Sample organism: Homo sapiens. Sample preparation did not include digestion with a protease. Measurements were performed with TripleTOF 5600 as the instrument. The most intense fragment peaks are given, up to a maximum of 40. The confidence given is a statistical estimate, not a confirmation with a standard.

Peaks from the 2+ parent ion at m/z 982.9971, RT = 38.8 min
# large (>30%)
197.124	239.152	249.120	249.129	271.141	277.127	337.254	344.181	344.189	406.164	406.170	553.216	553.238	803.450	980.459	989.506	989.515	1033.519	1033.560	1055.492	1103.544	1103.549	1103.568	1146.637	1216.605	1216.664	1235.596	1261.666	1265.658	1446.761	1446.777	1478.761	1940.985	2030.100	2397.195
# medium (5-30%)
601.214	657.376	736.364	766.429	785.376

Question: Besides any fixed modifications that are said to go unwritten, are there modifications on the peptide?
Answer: The answer is no.

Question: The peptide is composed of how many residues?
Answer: A total of 17 residues.

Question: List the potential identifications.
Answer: FEELNADLFRGTLDPVE
Confidence in the match: confident, 99%

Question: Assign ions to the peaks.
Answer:
* 344.18 = y3 +PVE
* 1033.52 = y9
* 1146.64 = y10 +L
* 1261.67 = y11 +D
* 1446.76 = y13 +NA
* 277.13 = b2 +FE
* 406.16 = b3 +E
* 1235.60 = b10
* 249.12 = a2

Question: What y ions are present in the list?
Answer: y3, y9, y10, y11 and y13.

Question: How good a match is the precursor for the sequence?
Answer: +13.7 ppm, based on a calculated m/z of 982.9836.